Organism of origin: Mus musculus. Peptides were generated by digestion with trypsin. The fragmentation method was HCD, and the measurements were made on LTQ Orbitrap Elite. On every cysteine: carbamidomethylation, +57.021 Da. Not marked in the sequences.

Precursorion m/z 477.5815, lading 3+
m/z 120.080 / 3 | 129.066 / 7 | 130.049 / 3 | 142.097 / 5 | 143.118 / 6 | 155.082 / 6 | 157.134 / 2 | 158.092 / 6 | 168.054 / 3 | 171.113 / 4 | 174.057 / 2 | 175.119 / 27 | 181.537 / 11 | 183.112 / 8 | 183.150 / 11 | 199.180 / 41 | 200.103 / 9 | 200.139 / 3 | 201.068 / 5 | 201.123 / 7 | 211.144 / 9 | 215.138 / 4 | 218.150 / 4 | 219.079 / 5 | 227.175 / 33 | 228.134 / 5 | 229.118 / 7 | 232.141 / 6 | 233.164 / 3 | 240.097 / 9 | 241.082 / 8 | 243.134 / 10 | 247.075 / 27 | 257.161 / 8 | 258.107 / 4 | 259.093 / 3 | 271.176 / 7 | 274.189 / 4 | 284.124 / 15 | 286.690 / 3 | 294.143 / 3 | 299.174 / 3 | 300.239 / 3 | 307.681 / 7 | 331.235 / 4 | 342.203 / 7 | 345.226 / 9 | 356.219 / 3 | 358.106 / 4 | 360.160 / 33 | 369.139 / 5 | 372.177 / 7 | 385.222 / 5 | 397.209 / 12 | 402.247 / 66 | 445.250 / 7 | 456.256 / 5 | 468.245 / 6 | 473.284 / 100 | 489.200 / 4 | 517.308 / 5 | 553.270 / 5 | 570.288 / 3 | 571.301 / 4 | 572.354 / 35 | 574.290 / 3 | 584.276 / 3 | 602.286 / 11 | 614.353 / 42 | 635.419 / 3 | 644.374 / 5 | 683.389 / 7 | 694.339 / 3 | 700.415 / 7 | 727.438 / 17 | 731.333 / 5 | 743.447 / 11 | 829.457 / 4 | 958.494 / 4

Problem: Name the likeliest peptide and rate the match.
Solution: MDLLEEQVAGAVR
P(correct): 99%

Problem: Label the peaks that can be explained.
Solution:
175.12  y1+
274.19  y2+
345.23  y3+
402.25  y4+
473.28  y5+
572.35  y6+
700.42  y7+
829.46  y8+
958.49  y9+
247.08  b2+
360.16  b3+
602.29  b5+
731.33  b6+
158.09  y1-NH3+
257.16  y2-NH3+
385.22  y4-NH3+
456.26  y5-NH3+
683.39  y7-NH3+
584.28  b5-H2O+
219.08  a2+
574.29  a5+
129.07  internal-AG
143.12  internal-VA-CO
171.11  internal-VA
199.18  internal-LL-CO
200.10  internal-AGA
200.14  internal-QV-CO
201.12  internal-DL-CO
215.14  internal-LE-CO
227.18  internal-LL
228.13  internal-QV
229.12  internal-DL
240.10  internal-EQ-H2O
241.08  internal-EE-H2O
243.13  internal-LE
258.11  internal-EQ
259.09  internal-EE
299.17  internal-QVA
342.20  internal-DLL
356.22  internal-LLE
372.18  internal-LEE